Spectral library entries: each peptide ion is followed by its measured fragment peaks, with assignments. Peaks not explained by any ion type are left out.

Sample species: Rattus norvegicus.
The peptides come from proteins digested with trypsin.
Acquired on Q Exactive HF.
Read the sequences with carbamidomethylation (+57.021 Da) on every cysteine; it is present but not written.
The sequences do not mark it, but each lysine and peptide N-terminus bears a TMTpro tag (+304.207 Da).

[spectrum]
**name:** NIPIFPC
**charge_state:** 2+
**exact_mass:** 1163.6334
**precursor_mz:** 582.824
120.081   25 <F immonium> | 179.048   39 <y(1)> | 183.149   2 <internal IP-CO> | 211.144   2 <internal IP> | 217.133   2 <internal FP-CO> |
245.128   2 <internal FP> | 276.101   100 <y(2)> | 305.214   2 <whole tag> | 391.262   2 <a(1)> | 419.257   39 <b(1)> |
423.169   6 <y(3)> | 504.346   18 <a(2)> | 532.341   65 <b(2)> | 629.394   12 <b(3)> | 714.483   15 <a(4)> |
725.451   1 <b(4)-NH3> | 742.478   34 <b(4)> | 861.551   7 <a(5)> | 889.546   6 <b(5)>
Chance of being right: 99%

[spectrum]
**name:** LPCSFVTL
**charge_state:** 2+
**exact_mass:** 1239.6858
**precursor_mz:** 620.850
120.081   87 <F immonium> | 173.128   4 <internal VT-CO> | 201.123   9 <internal VT> | 207.113   4 <internal SF-CO> | 215.139   5 <y(2)-H2O> |
219.149   3 <internal FV-CO> | 230.096   2 <internal PC-CO> | 233.149   29 <y(2)> | 235.108   2 <internal SF> | 247.144   1 <internal FV> |
258.091   3 <internal PC> | 305.214   9 <whole tag> | 314.207   2 <y(3)-H2O> | 327.112   2 <internal PCS-H2O> | 345.122   4 <internal PCS> |
348.192   2 <internal FVT> | 390.303   11 <a(1)> | 418.298   100 <b(1)> | 492.191   2 <internal PCSF> | 515.351   7 <b(2)> |
675.382   17 <b(3)> | 734.419   8 <a(4)> | 744.403   44 <b(4)-H2O> | 762.413   53 <b(4)> | 881.487   17 <a(5)> |
891.472   9 <b(5)-H2O> | 909.481   32 <b(5)> | 980.557   3 <a(6)> | 1008.550   4 <b(6)>
Chance of being right: 98%

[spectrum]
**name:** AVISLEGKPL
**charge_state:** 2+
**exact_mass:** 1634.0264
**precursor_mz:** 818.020
229.154   4 <y(2)> | 305.214   27 <whole tag> | 348.257   14 <a(1)> | 376.252   31 <b(1)> | 447.325   4 <a(2)> |
475.320   31 <b(2)> | 588.404   26 <b(3)> | 619.373   5 <internal EGK> | 661.457   4 <y(3)> | 675.436   17 <b(4)> |
718.479   18 <y(4)> | 770.509   6 <b(5)-H2O> | 788.521   11 <b(5)> | 847.522   9 <y(5)> | 917.563   24 <b(6)> |
960.608   5 <y(6)> | 974.584   9 <b(7)> | 1047.637   17 <y(7)> | 1160.720   11 <y(8)> | 1259.791   6 <y(9)> |
1378.891   19 <a(8)> | 1406.887   59 <b(8)> | 1635.034   100 <prec>
Chance of being right: 99%

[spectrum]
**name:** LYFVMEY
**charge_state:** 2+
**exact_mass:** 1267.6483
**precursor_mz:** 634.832
120.081   39 <F immonium> | 136.076   27 <Y immonium> | 182.081   27 <y(1)> | 203.121   6 <internal VM-CO> | 231.116   2 <internal VM> |
233.095   14 <internal ME-CO> | 243.080   2 <internal ME-H2O> | 261.090   20 <internal ME> | 293.113   44 <y(2)-H2O> | 305.214   12 <whole tag> |
311.124   2 <y(2)> | 390.304   14 <a(1)> | 418.298   48 <b(1)> | 553.367   8 <a(2)> | 581.362   100 <b(2)> |
700.435   35 <a(3)> | 728.430   88 <b(3)> | 799.504   8 <a(4)> | 827.498   39 <b(4)> | 958.537   3 <b(5)> |
1087.581   2 <b(6)>
Chance of being right: 98%

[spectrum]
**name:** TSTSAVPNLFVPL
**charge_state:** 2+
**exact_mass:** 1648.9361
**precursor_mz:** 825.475
120.081   7 <F immonium> | 184.108   2 <internal PN-CO> | 197.128   1 <internal VP> | 212.103   27 <internal PN> | 229.155   45 <y(2)> |
305.214   1 <whole tag> | 325.187   20 <internal PNL> | 328.223   2 <y(3)> | 406.262   2 <b(1)> | 472.256   5 <internal PNLF> |
493.295   1 <b(2)> | 571.324   1 <internal PNLFV> | 594.343   2 <b(3)> | 681.374   7 <b(4)> | 724.416   4 <a(5)> |
734.400   5 <b(5)-H2O> | 752.411   44 <b(5)> | 823.484   8 <a(6)> | 833.468   2 <b(6)-H2O> | 851.479   100 <b(6)> |
1062.575   9 <b(8)> | 1147.666   2 <a(9)> | 1175.659   14 <b(9)> | 1322.728   4 <b(10)> | 1421.796   1 <b(11)>
Chance of being right: 99%